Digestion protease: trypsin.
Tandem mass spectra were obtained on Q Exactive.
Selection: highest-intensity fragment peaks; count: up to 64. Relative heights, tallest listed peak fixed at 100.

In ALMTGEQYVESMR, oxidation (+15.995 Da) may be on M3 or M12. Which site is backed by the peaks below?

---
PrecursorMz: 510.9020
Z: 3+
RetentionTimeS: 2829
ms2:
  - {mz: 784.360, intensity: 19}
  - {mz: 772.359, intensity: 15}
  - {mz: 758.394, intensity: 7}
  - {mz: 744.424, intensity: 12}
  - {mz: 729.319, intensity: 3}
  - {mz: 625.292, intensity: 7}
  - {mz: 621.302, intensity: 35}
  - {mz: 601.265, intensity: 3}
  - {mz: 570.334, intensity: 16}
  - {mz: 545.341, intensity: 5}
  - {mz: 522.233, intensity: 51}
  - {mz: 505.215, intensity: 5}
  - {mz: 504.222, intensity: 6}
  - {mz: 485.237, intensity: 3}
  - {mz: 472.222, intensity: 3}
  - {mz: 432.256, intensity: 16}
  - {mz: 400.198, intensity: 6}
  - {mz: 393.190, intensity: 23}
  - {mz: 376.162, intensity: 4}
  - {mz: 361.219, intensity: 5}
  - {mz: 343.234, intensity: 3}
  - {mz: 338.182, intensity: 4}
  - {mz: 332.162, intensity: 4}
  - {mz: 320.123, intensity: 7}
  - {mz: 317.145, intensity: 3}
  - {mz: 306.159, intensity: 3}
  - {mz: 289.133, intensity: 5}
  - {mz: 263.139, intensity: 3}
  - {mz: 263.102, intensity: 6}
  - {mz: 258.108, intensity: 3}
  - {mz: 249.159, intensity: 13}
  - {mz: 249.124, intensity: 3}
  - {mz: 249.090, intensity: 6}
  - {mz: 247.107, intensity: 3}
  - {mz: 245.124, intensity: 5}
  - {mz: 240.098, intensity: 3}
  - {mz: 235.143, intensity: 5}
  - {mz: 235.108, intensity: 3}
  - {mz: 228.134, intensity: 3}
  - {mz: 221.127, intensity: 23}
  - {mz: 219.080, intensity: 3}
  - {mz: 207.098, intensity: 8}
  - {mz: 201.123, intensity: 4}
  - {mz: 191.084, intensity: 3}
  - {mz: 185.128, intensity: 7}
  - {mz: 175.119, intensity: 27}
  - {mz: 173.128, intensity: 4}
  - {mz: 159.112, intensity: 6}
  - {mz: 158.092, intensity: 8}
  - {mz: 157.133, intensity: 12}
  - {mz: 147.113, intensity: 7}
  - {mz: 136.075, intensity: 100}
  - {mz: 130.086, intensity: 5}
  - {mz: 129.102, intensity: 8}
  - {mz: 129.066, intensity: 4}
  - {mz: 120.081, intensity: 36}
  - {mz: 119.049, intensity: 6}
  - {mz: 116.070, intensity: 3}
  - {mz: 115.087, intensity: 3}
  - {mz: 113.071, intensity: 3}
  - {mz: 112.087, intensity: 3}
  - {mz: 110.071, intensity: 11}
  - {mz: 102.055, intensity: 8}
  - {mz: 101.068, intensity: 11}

Looking at y3 at 393.190, y4 at 522.233 and y5 at 621.302, the match is with M3, not with M12. So it is M3: ALM(+15.99)TGEQYVESMR.

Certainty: almost certain
Interpreted peaks: 102.055 = immonium E, 112.087 = immonium R-NH3, 136.075 = immonium Y, 157.133 = a2, 158.092 = y1-NH3, 175.119 = y1, 185.128 = b2, 191.084 = int(SM-CO), 219.080 = int(SM), 235.143 = int(YV-CO), 240.098 = int(EQ-H2O), 249.090 = int(M(+15.99)T), 258.108 = int(EQ), 263.139 = int(YV), 289.133 = y2-NH3, 306.159 = y2, 332.162 = b3, 376.162 = y3-NH3, 393.190 = y3, 472.222 = b5-H2O, 504.222 = y4-H2O, 522.233 = y4, 601.265 = b6-H2O, 621.302 = y5, 729.319 = b7-H2O, 784.360 = y6